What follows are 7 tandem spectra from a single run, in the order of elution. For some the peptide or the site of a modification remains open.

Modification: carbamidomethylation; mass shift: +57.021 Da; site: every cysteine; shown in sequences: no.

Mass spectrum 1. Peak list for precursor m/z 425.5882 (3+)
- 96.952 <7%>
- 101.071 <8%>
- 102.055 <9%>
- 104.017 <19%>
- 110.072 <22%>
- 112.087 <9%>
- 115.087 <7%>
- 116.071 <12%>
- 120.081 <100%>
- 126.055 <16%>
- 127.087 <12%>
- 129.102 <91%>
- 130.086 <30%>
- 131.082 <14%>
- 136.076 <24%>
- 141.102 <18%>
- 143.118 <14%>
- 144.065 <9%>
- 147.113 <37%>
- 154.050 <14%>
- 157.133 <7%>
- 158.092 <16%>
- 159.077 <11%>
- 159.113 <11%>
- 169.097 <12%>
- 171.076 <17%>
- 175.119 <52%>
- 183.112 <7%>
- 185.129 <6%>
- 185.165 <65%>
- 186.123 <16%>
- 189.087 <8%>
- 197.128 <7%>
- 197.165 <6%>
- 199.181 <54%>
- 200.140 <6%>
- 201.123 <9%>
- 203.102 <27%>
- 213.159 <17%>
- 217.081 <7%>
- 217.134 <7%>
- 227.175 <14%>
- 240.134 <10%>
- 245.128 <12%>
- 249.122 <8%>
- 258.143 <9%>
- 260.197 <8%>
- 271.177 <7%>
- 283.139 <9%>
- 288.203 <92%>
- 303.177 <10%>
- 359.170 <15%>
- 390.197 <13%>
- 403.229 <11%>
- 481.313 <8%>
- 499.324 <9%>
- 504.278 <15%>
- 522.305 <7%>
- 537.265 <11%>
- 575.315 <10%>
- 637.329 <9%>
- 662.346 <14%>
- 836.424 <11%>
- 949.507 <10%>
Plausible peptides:
1) KLVGTLSATDLR isolated at M+1	confident, 99%
Interpreted peaks:
- 112.087: imm(R-NH3)
- 158.092: y1-NH3
- 175.119: y1
- 240.134: internal VGT-H2O
- 258.143: internal VGT
- 271.177: y2-NH3
- 288.203: y2
- 403.229: y3
- 481.313: b5-H2O
- 499.324: b5
- 504.278: y4
- 575.315: y5
- 662.346: y6

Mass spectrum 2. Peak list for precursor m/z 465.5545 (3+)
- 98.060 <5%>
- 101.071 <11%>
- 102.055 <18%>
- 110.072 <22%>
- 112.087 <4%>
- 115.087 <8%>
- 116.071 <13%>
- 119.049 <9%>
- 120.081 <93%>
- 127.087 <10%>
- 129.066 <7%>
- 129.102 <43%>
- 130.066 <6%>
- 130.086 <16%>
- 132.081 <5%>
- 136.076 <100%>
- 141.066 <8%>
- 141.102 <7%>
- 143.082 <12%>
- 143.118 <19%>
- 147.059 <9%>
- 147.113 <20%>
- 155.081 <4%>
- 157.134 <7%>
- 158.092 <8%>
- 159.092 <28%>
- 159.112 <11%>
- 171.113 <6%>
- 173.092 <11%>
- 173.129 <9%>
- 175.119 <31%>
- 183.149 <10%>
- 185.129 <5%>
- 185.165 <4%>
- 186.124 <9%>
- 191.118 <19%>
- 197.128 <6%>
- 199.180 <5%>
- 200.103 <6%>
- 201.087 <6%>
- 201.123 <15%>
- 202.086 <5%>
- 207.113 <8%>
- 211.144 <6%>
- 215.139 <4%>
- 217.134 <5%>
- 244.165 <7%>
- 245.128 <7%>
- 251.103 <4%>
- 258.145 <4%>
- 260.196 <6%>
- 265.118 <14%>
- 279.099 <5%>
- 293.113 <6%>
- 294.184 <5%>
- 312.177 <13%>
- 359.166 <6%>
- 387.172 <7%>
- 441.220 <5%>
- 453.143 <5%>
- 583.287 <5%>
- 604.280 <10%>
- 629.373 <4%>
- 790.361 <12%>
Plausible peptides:
1) YEAAGIWYEHR	probable, 90%
Interpreted peaks:
- 102.055: imm(E)
- 110.072: imm(H)
- 112.087: imm(R-NH3)
- 136.076: imm(Y)
- 158.092: y1-NH3
- 159.092: imm(W)
- 175.119: y1
- 200.103: internal AAG
- 265.118: a2
- 293.113: b2
- 312.177: y2
- 387.172: y5-NH3(2+)
- 441.220: y3
- 604.280: y4
- 790.361: y5

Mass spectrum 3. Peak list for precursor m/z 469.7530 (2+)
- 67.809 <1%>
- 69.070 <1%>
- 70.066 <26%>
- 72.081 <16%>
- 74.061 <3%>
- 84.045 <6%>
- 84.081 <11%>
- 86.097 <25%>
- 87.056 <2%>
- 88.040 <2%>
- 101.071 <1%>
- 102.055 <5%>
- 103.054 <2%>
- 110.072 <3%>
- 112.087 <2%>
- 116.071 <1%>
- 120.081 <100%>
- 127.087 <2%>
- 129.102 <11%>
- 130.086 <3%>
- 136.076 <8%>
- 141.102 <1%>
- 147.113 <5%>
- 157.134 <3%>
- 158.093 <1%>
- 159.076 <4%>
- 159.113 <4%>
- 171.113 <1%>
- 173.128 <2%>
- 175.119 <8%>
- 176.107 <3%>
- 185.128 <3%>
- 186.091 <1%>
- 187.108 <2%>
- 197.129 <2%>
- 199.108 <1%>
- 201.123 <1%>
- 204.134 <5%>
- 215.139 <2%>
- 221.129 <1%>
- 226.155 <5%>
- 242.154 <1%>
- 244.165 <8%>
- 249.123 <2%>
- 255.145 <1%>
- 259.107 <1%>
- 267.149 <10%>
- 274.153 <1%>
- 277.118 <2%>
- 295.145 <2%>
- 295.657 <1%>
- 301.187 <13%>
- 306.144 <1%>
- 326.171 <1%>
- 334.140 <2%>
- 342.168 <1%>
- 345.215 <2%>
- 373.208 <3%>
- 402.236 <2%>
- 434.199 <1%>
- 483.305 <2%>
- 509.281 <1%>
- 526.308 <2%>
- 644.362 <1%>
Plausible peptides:
1) FFEITPGK	likely, 65%
Interpreted peaks:
- 70.066: imm(P)
- 74.061: imm(T)
- 84.045: imm(E-H2O)
- 84.081: imm(K-NH3)
- 86.097: imm(L/I)
- 102.055: imm(E)
- 120.081: imm(F)
- 129.102: y1-H2O
- 130.086: y1-NH3
- 147.113: y1
- 171.113: internal TP-CO
- 187.108: y2-NH3
- 197.129: internal IT-H2O
- 199.108: internal TP
- 204.134: y2
- 215.139: internal IT
- 249.123: internal FE-CO
- 259.107: internal FE-H2O
- 267.149: a2
- 277.118: internal FE
- 295.145: b2
- 301.187: y3
- 402.236: y4
- 644.362: y6

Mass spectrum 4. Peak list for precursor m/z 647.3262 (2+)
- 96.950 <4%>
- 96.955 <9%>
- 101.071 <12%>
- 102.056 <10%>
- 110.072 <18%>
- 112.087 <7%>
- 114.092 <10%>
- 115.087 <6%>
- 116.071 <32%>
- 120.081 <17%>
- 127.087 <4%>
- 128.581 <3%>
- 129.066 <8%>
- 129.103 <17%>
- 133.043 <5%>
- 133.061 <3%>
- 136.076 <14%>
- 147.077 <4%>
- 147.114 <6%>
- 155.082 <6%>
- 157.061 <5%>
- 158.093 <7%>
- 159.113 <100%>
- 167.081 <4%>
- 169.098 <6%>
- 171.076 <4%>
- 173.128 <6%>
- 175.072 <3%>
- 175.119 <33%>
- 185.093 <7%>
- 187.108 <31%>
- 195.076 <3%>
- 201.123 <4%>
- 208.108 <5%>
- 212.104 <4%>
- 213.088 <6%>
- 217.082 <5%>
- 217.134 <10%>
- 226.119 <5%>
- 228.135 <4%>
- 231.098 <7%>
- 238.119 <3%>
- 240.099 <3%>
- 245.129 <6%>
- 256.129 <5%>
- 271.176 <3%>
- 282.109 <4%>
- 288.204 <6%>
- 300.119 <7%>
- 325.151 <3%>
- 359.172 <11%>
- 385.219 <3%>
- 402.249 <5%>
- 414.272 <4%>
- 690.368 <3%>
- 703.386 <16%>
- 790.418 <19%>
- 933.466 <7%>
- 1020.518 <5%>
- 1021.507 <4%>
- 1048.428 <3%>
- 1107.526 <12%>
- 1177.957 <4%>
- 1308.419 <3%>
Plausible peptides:
1) SVSSE(me)SGPFNLR	probable, 90%
Interpreted peaks:
- 112.087: imm(R-NH3)
- 120.081: imm(F)
- 127.087: internal GP-CO
- 147.077: internal SS-CO
- 155.082: internal GP
- 157.061: internal SS-H2O
- 158.093: y1-NH3
- 159.113: a2
- 169.098: b2-H2O
- 175.072: internal SS
- 175.119: y1
- 187.108: b2
- 213.088: internal SE(me)-H2O
- 217.134: internal PF-CO
- 228.135: internal NL
- 231.098: internal SE(me)
- 245.129: internal PF
- 256.129: b3-H2O
- 271.176: y2-NH3
- 288.204: y2
- 359.172: internal PFN
- 385.219: y3-NH3
- 402.249: y3
- 703.386: y6
- 790.418: y7
- 933.466: y8
- 1020.518: y9
- 1107.526: y10

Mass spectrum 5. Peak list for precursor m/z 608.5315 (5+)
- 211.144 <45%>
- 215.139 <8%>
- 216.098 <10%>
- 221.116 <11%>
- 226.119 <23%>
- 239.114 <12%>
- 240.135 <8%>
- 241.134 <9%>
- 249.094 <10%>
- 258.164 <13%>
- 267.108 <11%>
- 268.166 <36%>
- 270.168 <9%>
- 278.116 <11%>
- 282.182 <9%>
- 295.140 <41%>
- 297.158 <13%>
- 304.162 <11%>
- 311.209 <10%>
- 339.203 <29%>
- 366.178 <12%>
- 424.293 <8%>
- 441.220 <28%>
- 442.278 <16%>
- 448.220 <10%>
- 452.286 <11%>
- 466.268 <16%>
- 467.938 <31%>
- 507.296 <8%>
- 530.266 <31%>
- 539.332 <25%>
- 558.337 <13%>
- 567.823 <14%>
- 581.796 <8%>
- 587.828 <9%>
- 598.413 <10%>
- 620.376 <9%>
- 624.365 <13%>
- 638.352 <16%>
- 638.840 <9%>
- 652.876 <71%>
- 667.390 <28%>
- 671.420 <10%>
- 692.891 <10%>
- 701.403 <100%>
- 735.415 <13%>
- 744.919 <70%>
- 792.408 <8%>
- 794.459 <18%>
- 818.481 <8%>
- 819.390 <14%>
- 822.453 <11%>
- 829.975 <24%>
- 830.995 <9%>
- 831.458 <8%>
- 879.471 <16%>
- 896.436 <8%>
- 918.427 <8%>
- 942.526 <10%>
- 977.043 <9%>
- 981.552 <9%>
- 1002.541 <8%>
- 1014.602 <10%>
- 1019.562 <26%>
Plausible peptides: unidentified

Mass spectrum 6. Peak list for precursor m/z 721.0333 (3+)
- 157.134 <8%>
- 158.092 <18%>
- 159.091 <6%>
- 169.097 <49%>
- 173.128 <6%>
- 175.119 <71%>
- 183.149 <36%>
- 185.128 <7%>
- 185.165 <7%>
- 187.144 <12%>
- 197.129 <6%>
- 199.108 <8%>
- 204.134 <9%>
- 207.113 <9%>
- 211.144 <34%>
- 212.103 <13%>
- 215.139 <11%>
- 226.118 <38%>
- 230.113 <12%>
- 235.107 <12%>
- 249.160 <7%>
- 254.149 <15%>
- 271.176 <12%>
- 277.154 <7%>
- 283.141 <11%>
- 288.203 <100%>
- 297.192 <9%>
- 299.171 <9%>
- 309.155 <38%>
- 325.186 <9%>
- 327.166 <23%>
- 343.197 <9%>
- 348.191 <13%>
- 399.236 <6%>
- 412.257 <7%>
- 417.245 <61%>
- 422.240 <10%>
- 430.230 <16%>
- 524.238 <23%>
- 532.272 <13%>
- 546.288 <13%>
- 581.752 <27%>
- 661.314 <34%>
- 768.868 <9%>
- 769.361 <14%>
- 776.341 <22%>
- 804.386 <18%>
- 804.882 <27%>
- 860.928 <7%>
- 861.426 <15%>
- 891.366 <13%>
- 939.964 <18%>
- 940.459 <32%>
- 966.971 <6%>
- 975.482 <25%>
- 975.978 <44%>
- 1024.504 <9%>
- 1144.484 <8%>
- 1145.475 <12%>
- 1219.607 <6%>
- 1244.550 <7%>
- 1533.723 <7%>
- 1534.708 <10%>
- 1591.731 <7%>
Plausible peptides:
1) LPAGTIAYLVN(deam)RDDEDELR	confident, 99%
Interpreted peaks:
- 157.134: internal IA-CO
- 158.092: y1-NH3
- 169.097: internal PA
- 175.119: y1
- 183.149: a2
- 185.128: internal IA
- 187.144: internal TI-CO
- 197.129: internal TI-H2O
- 207.113: internal AY-CO
- 211.144: b2
- 212.103: internal AGT-H2O
- 215.139: internal TI
- 226.118: internal PAG
- 230.113: internal AGT
- 235.107: internal AY
- 249.160: internal YL-CO
- 271.176: y2-NH3
- 277.154: internal YL
- 288.203: y2
- 327.166: internal PAGT
- 343.197: internal AGTI
- 348.191: internal IAY
- 399.236: y3-H2O
- 417.245: y3
- 422.240: b5-H2O
- 524.238: y8(2+)
- 532.272: y4
- 581.752: y9(2+)
- 661.314: y5
- 769.361: y12(2+)
- 776.341: y6
- 804.882: y13(2+)
- 861.426: y14(2+)
- 891.366: y7
- 940.459: y16(2+)
- 966.971: y17-H2O(2+)
- 975.978: y17(2+)
- 1024.504: y18(2+)
- 1144.484: y9-H2O
- 1145.475: y9-NH3
- 1244.550: y10-NH3
- 1591.731: y13-NH3

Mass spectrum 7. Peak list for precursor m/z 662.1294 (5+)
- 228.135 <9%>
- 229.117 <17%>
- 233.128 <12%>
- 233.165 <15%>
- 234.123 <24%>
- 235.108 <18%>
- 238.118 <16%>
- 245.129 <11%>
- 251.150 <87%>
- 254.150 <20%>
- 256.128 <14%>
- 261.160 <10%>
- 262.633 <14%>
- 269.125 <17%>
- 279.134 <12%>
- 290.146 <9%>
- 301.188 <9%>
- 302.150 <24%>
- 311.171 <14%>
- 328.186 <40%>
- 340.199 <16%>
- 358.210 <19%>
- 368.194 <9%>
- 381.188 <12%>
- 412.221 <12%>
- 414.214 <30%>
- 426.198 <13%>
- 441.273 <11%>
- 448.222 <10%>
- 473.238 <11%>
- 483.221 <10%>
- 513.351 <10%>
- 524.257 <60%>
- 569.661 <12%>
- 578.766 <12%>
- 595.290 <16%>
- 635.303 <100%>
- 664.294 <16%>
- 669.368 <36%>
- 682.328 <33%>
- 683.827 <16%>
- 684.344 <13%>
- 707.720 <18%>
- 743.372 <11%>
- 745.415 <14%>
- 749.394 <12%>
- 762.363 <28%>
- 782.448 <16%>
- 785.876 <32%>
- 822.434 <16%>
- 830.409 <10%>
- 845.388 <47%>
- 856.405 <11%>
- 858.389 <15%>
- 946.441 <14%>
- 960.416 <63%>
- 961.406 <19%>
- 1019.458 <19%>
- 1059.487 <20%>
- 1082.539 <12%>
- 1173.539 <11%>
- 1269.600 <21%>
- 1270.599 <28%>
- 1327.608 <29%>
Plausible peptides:
1) LHYYGSHPSINPFGIVPVGPNVDYSAPHDR isolated at M+1	confident, 99%
Interpreted peaks:
- 228.135: internal IN
- 238.118: internal SAP-H2O
- 245.129: internal PF
- 251.150: b2
- 254.150: internal PVG
- 256.128: internal SAP
- 262.633: y4(2+)
- 269.125: internal GPN
- 290.146: y2
- 302.150: internal PFG
- 311.171: internal PNV
- 368.194: internal VGPN
- 412.221: internal PSIN
- 414.214: b3
- 426.198: internal PNVD
- 524.257: y4
- 595.290: y5
- 635.303: b11(2+)
- 682.328: y6
- 683.827: b12(2+)
- 762.363: y14(2+)
- 785.876: b14(2+)
- 845.388: y7
- 858.389: b7
- 960.416: y8
- 1059.487: y9
- 1173.539: y10
- 1269.600: b11
- 1270.599: b11 isotope
- 1327.608: y12

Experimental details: Proteolysis: trypsin. Frag. method: HCD.